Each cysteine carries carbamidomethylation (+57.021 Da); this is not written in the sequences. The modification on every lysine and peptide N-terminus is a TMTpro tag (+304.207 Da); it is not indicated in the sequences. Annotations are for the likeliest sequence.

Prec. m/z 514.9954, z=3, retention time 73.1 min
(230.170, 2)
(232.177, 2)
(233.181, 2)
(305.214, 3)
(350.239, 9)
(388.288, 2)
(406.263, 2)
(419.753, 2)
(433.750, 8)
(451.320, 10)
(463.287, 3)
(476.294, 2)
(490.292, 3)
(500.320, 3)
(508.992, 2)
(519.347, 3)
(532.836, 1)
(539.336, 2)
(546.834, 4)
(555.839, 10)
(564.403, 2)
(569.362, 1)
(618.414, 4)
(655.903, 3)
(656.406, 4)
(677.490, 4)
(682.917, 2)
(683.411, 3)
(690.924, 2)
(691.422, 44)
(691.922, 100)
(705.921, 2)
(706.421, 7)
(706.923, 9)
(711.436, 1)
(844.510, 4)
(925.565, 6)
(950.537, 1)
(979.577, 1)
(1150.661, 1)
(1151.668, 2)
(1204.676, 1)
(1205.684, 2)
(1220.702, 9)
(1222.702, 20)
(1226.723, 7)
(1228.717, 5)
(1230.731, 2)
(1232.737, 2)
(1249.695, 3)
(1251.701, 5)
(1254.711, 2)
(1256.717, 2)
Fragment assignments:
y(1): 451.320
y(2): 564.403
y(3): 677.490
y(5): 925.565
y(5)^2: 463.287
y(7)^2: 569.362
b(1): 406.263
b(2): 519.347
b(3): 618.414
b(6): 979.577
precursor-18^3: 508.992
whole tag: 305.214
Suggested sequence: TLVPELIK and a sodium ion in place of a proton (+21.982 Da), position not fixed by the fragments
Est. probability: 40%
Alternative assignments: none

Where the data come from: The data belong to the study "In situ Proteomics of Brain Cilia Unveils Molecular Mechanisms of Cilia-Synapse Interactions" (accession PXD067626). Organism(s): Mus musculus. The sample: extract: streptavidin-enriched biotinylated proteins; fraction: fraction 8. Proteins were cut into peptides with trypsin. Fragmentation type: HCD.